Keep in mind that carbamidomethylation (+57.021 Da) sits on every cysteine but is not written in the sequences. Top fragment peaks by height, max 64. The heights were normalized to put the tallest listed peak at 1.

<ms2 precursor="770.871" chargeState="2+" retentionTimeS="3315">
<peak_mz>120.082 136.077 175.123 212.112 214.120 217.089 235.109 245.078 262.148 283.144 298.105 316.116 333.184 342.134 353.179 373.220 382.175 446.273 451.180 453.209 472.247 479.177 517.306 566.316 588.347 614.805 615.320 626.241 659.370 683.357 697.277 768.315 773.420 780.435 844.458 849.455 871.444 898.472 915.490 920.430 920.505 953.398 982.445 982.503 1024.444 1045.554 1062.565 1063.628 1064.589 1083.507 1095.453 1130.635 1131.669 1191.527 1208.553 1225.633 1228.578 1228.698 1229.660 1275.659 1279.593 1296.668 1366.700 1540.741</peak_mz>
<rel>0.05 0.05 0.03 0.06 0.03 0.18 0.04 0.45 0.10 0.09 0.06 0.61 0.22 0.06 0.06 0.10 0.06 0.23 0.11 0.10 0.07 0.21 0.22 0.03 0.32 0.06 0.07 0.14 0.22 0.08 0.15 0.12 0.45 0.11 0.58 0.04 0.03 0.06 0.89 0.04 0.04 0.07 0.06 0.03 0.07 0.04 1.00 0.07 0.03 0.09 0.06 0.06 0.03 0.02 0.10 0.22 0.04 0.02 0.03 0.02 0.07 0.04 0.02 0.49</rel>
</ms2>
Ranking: {"DEAYFAANAAALASR": "very high"}
Modified residues: none
Cleavages seen: 11 of 14
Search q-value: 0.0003
Ions assigned: 120.082 immonium F | 136.077 immonium Y | 214.120 internal AAA | 235.109 internal AY | 245.078 b2 | 262.148 y2 | 298.105 b3-H2O | 316.116 b3 | 333.184 y3 | 382.175 internal AYF | 446.273 y4 | 451.180 a4 | 453.209 internal AYFA | 479.177 b4 | 517.306 y5 | 588.347 y6 | 626.241 b5 | 697.277 b6 | 768.315 b7 | 773.420 y8 | 844.458 y9 | 898.472 y10-NH3 | 915.490 y10 | 953.398 b9 | 1024.444 b10 | 1045.554 y11-NH3 | 1062.565 y11 | 1095.453 b11 | 1191.527 b12-NH3 | 1208.553 b12 | 1225.633 y12 | 1279.593 b13 | 1296.668 y13 | 1540.741 p

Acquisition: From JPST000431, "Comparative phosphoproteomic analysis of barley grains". Sample details: organism: Hordeum vulgare; material: seed embryo; extract: phosphopeptide enrichment (HAMMOC). The proteins were cleaved with trypsin. The measurements were made on TripleTOF 5600.